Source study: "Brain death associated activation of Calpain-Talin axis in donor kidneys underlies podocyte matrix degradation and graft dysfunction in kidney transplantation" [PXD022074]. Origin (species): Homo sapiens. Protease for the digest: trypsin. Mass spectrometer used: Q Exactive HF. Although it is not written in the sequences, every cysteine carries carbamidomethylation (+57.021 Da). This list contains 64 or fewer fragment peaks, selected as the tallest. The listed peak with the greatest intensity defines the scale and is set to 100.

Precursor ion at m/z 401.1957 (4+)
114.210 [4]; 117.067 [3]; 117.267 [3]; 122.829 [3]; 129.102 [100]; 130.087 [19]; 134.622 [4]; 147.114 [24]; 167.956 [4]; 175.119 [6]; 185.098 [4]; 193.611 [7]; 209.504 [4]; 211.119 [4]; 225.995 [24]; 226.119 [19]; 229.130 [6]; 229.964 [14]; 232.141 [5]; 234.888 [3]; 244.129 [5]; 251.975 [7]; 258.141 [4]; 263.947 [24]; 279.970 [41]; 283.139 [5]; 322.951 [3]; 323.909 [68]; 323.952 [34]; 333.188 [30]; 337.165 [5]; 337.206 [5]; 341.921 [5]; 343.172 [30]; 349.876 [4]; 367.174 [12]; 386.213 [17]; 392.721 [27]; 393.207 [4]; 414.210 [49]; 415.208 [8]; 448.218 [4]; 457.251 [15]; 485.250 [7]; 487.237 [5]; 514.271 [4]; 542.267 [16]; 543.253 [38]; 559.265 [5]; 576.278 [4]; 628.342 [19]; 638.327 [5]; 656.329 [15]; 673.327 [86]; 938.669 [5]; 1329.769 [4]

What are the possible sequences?
ARDAAGSGDKPGADTGR, 99%

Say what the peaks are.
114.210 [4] [?]; 117.067 [3] [?]; 117.267 [3] [?]; 122.829 [3] [?]; 129.102 [100] [?]; 130.087 [19] [?]; 134.622 [4] [?]; 147.114 [24] [?]; 167.956 [4] [?]; 175.119 [6] [y1]; 185.098 [4] [?]; 193.611 [7] [?]; 209.504 [4] [?]; 211.119 [4] [b2-NH3]; 225.995 [24] [?]; 226.119 [19] [PGA internal]; 229.130 [6] [?]; 229.964 [14] [?]; 232.141 [5] [y2]; 234.888 [3] [?]; 244.129 [5] [?]; 251.975 [7] [?]; 258.141 [4] [?]; 263.947 [24] [?]; 279.970 [41] [?]; 283.139 [5] [?]; 322.951 [3] [?]; 323.909 [68] [?]; 323.952 [34] [?]; 333.188 [30] [y3]; 337.165 [5] [y7++]; 337.206 [5] [?]; 341.921 [5] [?]; 343.172 [30] [b3]; 349.876 [4] [?]; 367.174 [12] [?]; 386.213 [17] [a4]; 392.721 [27] [?]; 393.207 [4] [?]; 414.210 [49] [b4]; 415.208 [8] [?]; 448.218 [4] [y4]; 457.251 [15] [a5]; 485.250 [7] [b5]; 487.237 [5] [y10++]; 514.271 [4] [a6]; 542.267 [16] [b6]; 543.253 [38] [?]; 559.265 [5] [y12++]; 576.278 [4] [y6]; 628.342 [19] [?]; 638.327 [5] [?]; 656.329 [15] [?]; 673.327 [86] [y7]; 938.669 [5] [?]; 1329.769 [4] [?]

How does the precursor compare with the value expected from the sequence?
Error -1.0 ppm vs. calculated m/z 401.1961.

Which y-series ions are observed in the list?
y1, y2, y3, y4, y6, y7, y10 and y12.